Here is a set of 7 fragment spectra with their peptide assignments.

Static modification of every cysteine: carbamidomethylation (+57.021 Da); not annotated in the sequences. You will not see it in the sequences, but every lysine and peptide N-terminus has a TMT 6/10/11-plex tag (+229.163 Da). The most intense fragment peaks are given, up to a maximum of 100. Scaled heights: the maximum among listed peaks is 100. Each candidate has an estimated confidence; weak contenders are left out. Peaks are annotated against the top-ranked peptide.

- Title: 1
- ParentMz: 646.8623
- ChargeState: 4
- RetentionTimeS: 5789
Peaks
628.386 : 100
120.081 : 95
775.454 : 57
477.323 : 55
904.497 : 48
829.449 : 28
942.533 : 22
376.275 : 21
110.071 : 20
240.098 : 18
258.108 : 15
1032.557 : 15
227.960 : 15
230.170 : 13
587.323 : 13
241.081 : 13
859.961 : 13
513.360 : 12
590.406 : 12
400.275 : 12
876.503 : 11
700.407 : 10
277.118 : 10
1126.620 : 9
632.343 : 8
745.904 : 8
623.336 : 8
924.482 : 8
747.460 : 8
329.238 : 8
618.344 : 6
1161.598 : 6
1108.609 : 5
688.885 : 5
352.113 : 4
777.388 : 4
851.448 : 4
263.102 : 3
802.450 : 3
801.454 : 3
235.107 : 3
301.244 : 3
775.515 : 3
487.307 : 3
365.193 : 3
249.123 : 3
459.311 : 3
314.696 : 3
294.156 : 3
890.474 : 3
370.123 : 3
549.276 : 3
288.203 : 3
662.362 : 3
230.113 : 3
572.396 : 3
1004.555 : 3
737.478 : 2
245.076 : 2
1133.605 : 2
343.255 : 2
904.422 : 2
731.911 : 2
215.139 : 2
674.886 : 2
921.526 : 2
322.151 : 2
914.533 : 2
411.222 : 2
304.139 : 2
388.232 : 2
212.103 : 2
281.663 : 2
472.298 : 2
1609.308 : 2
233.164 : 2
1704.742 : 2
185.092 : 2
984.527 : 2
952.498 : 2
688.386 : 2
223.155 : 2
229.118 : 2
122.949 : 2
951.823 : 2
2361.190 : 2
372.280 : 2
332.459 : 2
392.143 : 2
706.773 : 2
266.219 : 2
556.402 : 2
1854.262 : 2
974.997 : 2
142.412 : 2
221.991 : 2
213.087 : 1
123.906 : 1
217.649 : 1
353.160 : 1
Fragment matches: y1 +K = 376.275, y2 +T = 477.323, y3 +L = 590.406, y4 +F = 737.478, b1 +L = 343.255, b2 +E = 472.298, b3 +D = 587.323, b4 +I = 700.407, b5 +E = 829.449, b6 +L = 942.533, b8 +PS = 1126.620, b9(2+) +H = 632.343, b10(2+) +L = 688.885, b11(2+) +N = 745.904, b12(2+) +L = 802.450, b13(2+) +D = 859.961, b14(2+) +E = 924.482, y2-H2O = 459.311, y3-H2O = 572.396, b8-H2O = 1108.609, b9-H2O(2+) = 623.336, b13-NH3(2+) = 851.448, a5 = 801.454, a6 = 914.533, PS internal = 185.092, LT internal = 215.139, DI internal = 229.118, ED internal = 245.076, EF-CO internal = 249.123, EF internal = 277.118, PSH-H2O internal = 304.139, PSH internal = 322.151, HLN internal = 365.193, DEF internal = 392.143, PSHLN internal = 549.276, PSHLNL internal = 662.362, imm(H) = 110.071, imm(F) = 120.081, intact tag = 230.170
Leading candidate: LEDIELPSHLNLDEFLTK
Estimated confidence: almost certain, 99%
Also possible: n/a
Chemical formula: C112[13C]8H192N24[15N]2O36 | Mass error: -0.0 ppm | Residues whose order the peaks leave open: P7-S8

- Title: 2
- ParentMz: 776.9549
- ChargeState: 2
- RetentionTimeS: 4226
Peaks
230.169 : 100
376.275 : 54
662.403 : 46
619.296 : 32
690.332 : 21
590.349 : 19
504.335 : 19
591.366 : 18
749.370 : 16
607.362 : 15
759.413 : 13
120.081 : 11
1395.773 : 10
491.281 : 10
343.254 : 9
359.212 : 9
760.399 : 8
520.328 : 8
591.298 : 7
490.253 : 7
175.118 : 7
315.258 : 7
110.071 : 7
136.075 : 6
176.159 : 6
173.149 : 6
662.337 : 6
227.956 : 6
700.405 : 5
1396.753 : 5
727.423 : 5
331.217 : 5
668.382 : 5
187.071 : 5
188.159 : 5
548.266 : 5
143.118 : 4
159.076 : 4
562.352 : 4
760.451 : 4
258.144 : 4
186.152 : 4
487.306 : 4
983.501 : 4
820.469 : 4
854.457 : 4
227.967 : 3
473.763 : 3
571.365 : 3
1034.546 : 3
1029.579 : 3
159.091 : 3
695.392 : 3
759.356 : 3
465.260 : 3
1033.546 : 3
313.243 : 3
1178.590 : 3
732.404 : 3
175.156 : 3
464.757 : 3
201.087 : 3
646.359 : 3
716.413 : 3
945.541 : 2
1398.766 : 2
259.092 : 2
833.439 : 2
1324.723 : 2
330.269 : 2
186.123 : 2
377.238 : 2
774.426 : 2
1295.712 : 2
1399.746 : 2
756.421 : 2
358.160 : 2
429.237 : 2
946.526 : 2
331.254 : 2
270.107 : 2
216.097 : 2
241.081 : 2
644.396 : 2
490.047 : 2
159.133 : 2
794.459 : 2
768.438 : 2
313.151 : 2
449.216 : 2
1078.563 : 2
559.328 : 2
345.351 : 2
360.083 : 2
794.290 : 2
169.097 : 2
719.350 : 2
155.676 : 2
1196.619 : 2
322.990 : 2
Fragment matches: y1 +K = 376.275, y4 +STM = 695.392, y5 +V = 794.459, b1 +L = 343.254, b3 +SE = 559.328, b4 +S = 646.359, b7 +LVS = 945.541, y3-H2O = 590.349, a1 = 315.258, precursor-NH3(2+) = 768.438, intact tag = 230.169
Leading candidate: LSESLVSTMK
Estimated confidence: highly likely, 90%
Also possible: n/a
Chemical formula: C62[13C]8H123N13[15N]2O21S | Mass error: +0.3 ppm | Residues whose order the peaks leave open: S2-E3, T8-M9

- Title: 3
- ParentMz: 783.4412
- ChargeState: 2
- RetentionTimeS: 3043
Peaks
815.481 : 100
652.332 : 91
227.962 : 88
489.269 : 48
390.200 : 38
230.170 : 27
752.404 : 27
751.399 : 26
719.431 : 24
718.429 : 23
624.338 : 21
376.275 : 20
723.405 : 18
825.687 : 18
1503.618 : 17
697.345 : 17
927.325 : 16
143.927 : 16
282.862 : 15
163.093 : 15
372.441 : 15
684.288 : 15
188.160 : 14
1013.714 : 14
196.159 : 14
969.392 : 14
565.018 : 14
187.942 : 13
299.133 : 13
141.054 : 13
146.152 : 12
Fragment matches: y1 +K = 376.275, y5 = 718.429, y6 +P = 815.481, b1 +C = 390.200, b2 +V = 489.269, b3 +Y = 652.332, b4 +V = 751.399, a3 = 624.338, a4 = 723.405, intact tag = 230.170
Leading candidate: CVYVPPSTGK
Estimated confidence: almost certain, 99%
Also possible: n/a
Chemical formula: C65[13C]8H118N14[15N]2O19S | Mass error: -0.7 ppm | Residues whose order the peaks leave open: P6-G9

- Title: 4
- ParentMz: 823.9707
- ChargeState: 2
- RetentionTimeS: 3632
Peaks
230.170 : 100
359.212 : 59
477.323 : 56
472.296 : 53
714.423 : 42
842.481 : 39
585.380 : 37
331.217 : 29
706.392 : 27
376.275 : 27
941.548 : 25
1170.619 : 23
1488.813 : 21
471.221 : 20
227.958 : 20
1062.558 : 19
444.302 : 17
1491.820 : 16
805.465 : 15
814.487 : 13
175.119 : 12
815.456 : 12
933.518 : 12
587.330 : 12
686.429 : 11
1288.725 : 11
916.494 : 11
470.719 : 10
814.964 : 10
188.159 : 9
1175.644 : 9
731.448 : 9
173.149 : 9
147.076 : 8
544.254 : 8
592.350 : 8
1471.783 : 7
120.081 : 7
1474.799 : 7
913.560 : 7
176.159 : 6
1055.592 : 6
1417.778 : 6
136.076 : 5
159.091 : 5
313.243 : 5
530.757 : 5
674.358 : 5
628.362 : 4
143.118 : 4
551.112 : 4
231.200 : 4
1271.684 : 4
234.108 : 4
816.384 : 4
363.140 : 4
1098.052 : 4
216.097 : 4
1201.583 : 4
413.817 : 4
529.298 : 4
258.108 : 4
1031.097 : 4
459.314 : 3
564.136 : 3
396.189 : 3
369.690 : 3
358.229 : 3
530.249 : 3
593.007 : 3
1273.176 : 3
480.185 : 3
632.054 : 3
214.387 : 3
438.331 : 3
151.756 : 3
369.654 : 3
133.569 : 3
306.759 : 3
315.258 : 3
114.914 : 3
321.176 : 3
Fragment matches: y1 +K = 376.275, y2 +T = 477.323, y3 +D = 592.350, y4 +N = 706.392, y5 +V = 805.465, y6 +Q = 933.518, y7 +E = 1062.558, y8 +L = 1175.644, y9 +L = 1288.725, b1 +E = 359.212, b2 +L = 472.296, b3 +L = 585.380, b4 +E = 714.423, b5 +Q = 842.481, b6 +V = 941.548, b7 +N = 1055.592, b8 +D = 1170.619, y2-H2O = 459.314, y6-NH3 = 916.494, a1 = 331.217, a2 = 444.302, a4 = 686.429, a5 = 814.487, a6 = 913.560, precursor-H2O(2+) = 814.964, precursor-NH3(2+) = 815.456, EQ internal = 258.108, EQVN internal = 471.221, intact tag = 230.170
Leading candidate: ELLEQVNDTK
Estimated confidence: almost certain, 99%
Also possible: n/a
Chemical formula: C66[13C]8H125N15[15N]2O24 | Mass error: -1.5 ppm | Residues whose order the peaks leave open: none

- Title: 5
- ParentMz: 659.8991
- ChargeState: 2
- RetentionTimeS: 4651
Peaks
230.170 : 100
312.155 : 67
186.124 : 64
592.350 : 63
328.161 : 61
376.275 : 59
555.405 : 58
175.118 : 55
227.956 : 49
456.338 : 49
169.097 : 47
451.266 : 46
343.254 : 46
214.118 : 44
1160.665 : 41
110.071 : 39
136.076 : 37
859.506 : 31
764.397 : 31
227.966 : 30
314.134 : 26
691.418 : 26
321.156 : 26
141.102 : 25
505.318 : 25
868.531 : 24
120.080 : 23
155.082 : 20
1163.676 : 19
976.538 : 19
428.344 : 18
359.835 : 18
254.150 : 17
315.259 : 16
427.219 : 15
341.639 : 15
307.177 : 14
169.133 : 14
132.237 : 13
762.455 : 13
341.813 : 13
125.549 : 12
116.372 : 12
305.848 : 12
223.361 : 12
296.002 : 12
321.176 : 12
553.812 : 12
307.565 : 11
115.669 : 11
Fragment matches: y1 +R = 175.118, y3 +LY = 451.266, y6 +PTD = 764.397, y8 +LV = 976.538, b1 +L = 343.254, b2 +L = 456.338, b3 +V = 555.405, b6 +PTD = 868.531, y2-NH3 = 321.156, a1 = 315.259, a2 = 428.344, PTD internal = 314.134, PTDL internal = 427.219, imm(Y) = 136.076, intact tag = 230.170
Leading candidate: LLVPTDLYR
Estimated confidence: highly likely, 95%
Also possible: n/a
Chemical formula: C59[13C]4H104N13[15N]O16 | Mass error: -1.7 ppm | Residues whose order the peaks leave open: P4-D6, L7-Y8

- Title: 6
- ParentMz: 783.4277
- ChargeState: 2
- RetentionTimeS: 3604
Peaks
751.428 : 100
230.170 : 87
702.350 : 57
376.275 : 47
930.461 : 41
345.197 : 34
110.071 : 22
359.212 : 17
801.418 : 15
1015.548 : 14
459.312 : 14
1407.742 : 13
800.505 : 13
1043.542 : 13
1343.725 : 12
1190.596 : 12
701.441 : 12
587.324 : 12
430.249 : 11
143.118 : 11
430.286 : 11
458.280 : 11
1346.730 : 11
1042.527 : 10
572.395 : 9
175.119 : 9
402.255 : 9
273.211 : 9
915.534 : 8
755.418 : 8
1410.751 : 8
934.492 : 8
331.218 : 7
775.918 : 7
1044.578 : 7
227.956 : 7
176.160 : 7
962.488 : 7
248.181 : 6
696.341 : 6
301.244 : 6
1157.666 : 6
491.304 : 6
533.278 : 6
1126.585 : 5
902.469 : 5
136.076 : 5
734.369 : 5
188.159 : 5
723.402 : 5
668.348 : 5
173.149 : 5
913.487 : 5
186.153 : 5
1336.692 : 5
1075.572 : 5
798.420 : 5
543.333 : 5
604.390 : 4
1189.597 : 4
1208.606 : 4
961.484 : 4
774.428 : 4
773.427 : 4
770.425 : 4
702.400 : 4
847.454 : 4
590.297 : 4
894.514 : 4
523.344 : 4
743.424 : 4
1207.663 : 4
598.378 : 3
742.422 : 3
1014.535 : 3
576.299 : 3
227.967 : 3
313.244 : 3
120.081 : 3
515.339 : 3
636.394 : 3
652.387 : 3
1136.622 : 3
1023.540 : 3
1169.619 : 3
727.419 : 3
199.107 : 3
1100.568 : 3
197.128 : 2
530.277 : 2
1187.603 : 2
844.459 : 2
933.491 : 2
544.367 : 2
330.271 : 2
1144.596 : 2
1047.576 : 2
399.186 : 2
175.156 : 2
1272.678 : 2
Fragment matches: y1 +K = 376.275, y3 +IM[+15.9949] = 636.394, b1 +D = 345.197, b2 +I = 458.280, b3 +E = 587.324, b4 +D = 702.350, b5 +V = 801.418, b6 +E = 930.461, b7 +I = 1043.542, y2-CH4SO = 459.312, y3-CH4SO = 572.395, y4-CH4SO = 701.441, y5-CH4SO = 800.505, y6-CH4SO = 915.534, y7-CH4SO = 1044.578, y8-CH4SO = 1157.666, b8-CH4SO = 1126.585, a2 = 430.286, a5 = 773.427, a6 = 902.469, a7 = 1015.548, precursor-CH4SO(2+) = 751.428, precursor-H2O(2+) = 774.428, intact tag = 230.170
Leading candidate: DIEDVEIM[+15.9949]K
Estimated confidence: almost certain, 99%
Also possible: n/a
Chemical formula: C62[13C]8H118N12[15N]2O23S | Mass error: -1.0 ppm | Residues whose order the peaks leave open: none

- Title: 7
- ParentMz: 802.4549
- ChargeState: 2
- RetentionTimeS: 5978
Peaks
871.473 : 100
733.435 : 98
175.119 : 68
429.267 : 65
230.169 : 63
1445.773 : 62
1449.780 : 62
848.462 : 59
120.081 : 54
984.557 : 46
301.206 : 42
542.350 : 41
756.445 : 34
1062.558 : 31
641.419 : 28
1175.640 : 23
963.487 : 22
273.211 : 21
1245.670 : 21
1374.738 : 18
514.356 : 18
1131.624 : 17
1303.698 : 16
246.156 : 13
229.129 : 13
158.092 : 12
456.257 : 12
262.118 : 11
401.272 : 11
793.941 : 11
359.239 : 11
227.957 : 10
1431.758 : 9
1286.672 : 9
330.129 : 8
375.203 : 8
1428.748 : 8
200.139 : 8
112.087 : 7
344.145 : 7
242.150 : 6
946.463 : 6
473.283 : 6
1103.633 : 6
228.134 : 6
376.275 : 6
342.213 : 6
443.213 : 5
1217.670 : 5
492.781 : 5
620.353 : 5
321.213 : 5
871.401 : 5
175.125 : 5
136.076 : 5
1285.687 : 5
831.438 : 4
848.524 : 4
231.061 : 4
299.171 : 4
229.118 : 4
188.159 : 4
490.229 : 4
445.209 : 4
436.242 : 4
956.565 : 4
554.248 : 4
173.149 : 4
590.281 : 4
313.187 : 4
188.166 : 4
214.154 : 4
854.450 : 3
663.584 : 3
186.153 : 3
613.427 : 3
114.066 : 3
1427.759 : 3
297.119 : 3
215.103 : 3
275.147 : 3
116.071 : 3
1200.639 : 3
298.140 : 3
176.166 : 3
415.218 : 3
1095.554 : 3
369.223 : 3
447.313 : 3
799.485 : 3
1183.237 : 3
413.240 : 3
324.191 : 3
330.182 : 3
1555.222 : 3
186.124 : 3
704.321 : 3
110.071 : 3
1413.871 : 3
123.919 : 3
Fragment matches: y1 +R = 175.119, y2 +A = 246.156, y3 +L = 359.239, y4 +N = 473.283, y5 +F = 620.353, y6 +L = 733.435, y7 +D = 848.462, y8 +D = 963.487, y9 +V = 1062.558, y10 +I = 1175.640, y11 +Q = 1303.698, b1 +A = 301.206, b2 +Q = 429.267, b3 +I = 542.350, b4 +V = 641.419, b5 +D = 756.445, b6 +D = 871.473, b7 +L = 984.557, b8 +F = 1131.624, b9 +N = 1245.670, y1-NH3 = 158.092, y2-NH3 = 229.129, y3-NH3 = 342.213, y4-NH3 = 456.257, y7-NH3 = 831.438, y8-NH3 = 946.463, y11-H2O = 1285.687, y11-NH3 = 1286.672, b6-NH3 = 854.450, a1 = 273.211, a2 = 401.272, a3 = 514.356, a4 = 613.427, a7 = 956.565, a8 = 1103.633, a9 = 1217.670, precursor-NH3(2+) = 793.941, NL-CO internal = 200.139, QI-CO internal = 214.154, VD internal = 215.103, NL internal = 228.134, DL internal = 229.118, DD internal = 231.061, QI internal = 242.150, FN internal = 262.118, NLA internal = 299.171, VDD internal = 330.129, DDL internal = 344.145, LFN internal = 375.203, IVDD internal = 443.213, DLFN internal = 490.229, imm(R-NH3) = 112.087, imm(F) = 120.081, intact tag = 230.169
Leading candidate: AQIVDDLFNLAR
Estimated confidence: almost certain, 99%
Also possible: n/a
Chemical formula: C69[13C]4H119N18[15N]O21 | Mass error: +1.2 ppm | Residues whose order the peaks leave open: none

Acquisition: This one is from Drosophila melanogaster. Experimental condition: material: embryos; time: 18-24 h after egg laying; extract: anti-HA immunoprecipitation; mixed conditions: BRWD3-HA IP and Oregon-R control IP, 3 replicates each. The peptides come from proteins digested with trypsin. Peptides were fragmented with HCD and the spectra were recorded on Orbitrap Fusion.